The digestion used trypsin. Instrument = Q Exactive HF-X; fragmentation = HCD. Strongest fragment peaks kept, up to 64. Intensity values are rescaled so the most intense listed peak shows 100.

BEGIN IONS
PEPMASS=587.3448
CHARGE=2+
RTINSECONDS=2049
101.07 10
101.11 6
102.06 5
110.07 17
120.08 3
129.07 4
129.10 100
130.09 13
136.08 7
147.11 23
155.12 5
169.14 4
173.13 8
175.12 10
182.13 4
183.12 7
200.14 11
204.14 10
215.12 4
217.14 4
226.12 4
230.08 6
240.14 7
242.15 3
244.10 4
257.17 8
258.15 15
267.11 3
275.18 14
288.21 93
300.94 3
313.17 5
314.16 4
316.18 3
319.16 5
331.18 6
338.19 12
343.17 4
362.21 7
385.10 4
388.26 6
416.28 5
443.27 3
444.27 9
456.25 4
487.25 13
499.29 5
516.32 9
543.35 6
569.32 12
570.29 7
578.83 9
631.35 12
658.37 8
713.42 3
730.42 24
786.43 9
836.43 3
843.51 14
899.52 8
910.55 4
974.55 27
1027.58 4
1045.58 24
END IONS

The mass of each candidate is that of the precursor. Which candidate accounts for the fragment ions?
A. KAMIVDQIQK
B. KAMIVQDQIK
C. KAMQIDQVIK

Answer: A
Totals of matched b and y ions: 17 for A, 13 for B and 7 for C.

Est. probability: 99%
Assigned peaks: [(101.07, "immonium Q"), (101.11, "a(1)"), (129.10, "y(1)-H2O"), (130.09, "y(1)-NH3"), (147.11, "y(1)"), (182.13, "b(2)-H2O"), (183.12, "b(2)-NH3"), (200.14, "b(2)"), (242.15, "int QI"), (244.10, "int DQ"), (257.17, "y(2)-H2O"), (258.15, "y(2)-NH3"), (275.18, "y(2)"), (313.17, "b(3)-H2O"), (314.16, "b(3)-NH3"), (316.18, "y(5)++"), (331.18, "b(3)"), (343.17, "int VDQ"), (388.26, "y(3)"), (416.28, "a(4)"), (444.27, "b(4)"), (456.25, "int IVDQ"), (499.29, "y(4)-NH3"), (516.32, "y(4)"), (578.83, "prec-NH3++"), (631.35, "y(5)"), (658.37, "b(6)"), (730.42, "y(6)"), (786.43, "b(7)"), (843.51, "y(7)"), (899.52, "b(8)"), (974.55, "y(8)"), (1027.58, "b(9)"), (1045.58, "y(9)")]